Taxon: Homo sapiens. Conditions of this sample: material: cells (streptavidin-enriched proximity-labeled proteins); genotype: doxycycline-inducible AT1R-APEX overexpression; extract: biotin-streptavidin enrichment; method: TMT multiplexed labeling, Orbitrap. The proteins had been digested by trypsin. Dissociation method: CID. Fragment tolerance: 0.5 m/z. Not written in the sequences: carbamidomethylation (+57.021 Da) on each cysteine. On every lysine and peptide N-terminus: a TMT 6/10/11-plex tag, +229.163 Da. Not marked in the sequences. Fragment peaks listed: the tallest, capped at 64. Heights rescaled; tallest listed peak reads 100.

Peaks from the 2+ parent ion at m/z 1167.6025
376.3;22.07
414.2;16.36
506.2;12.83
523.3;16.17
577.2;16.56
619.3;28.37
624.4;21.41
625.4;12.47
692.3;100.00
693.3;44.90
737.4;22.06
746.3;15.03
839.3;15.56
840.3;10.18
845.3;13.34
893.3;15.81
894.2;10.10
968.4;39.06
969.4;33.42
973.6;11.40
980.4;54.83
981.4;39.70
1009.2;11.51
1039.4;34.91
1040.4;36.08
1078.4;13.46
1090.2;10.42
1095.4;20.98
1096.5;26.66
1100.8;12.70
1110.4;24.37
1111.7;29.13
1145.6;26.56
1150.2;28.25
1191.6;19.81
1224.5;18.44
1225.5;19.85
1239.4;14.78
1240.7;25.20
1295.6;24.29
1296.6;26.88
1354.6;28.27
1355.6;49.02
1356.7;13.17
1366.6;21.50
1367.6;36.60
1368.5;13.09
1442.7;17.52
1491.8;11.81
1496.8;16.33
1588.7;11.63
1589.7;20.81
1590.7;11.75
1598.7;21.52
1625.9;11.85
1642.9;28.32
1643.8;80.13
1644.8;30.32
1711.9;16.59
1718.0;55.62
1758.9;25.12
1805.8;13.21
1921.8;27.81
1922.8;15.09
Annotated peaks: 376.3 y1, 523.3 y2, 624.4 y3, 737.4 y4, 980.4 y6, 1095.4 y7, 1224.5 y8, 1295.6 y9, 1366.6 y10, 414.2 b2, 577.2 b3, 692.3 b4, 839.3 b5, 968.4 b6, 1039.4 b7, 1110.4 b8, 1239.4 b9, 1354.6 b10, 506.2 y2-NH3, 1078.4 y7-NH3, 693.3 b4 iso1, 840.3 b5 iso1, 981.4 y6 iso1
Call: AIYDFEAAEDNELTFK (0.99)
Modifications: only the fixed ones; Precursor mass error: +3.1 ppm; Intensity explained: 40%; Bonds covered: 13 of 15; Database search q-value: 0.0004; Source protein: Signal transducing adapter molecule 1 (STAM, Q92783); Protein positions: 217-232; Species: Homo sapiens; Precursor neutral mass: 2333.190 Da